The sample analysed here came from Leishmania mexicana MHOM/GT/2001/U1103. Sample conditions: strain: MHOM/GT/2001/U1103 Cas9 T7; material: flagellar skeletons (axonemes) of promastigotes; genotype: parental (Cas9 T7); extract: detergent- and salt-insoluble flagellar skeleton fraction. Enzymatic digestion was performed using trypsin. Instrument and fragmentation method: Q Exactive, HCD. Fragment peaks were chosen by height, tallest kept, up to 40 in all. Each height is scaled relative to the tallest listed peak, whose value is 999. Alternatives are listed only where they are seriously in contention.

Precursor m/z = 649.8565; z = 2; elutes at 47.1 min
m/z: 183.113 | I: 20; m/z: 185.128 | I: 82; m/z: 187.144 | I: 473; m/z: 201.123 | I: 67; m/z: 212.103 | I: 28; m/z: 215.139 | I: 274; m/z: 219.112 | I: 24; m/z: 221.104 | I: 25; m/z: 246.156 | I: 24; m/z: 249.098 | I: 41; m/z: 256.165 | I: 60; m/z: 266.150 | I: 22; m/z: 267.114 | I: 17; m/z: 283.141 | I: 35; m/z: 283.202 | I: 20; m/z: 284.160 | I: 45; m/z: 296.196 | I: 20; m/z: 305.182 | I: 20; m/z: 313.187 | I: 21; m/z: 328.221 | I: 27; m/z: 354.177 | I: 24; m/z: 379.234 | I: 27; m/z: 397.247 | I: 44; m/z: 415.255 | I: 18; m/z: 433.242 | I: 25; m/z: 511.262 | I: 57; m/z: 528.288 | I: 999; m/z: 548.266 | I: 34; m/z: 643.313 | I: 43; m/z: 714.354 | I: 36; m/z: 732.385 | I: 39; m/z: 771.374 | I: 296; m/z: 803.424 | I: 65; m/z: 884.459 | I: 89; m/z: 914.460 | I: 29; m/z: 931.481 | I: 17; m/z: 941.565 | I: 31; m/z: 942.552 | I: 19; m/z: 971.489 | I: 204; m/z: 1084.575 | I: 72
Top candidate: TLLSLGADPNAAR (almost certain, 99%)
Calculated monoisotopic mass: 1297.6990 Da
Mass error: -0.4 ppm
Explained intensity: 81%
Source protein: Uncharacterized protein (LMXM_34_5340, E9B760)
Species: Leishmania mexicana
Neutral mass: 1297.698 Da
Residues whose order the peaks leave open: T1-L2, P9-A11, A12-R13
Ions assigned:
int LS-18: 183.113
a2: 187.144
int LS: 201.123
int PN: 212.103
b2: 215.139
y2: 246.156
int PNA: 283.141
b3: 328.221
int PNAA: 354.177
b4-18: 397.247
b4: 415.255
y5-17: 511.262
y5: 528.288
y6: 643.313
y7: 714.354
y8: 771.374
y9: 884.459
y10: 971.489
y11: 1084.575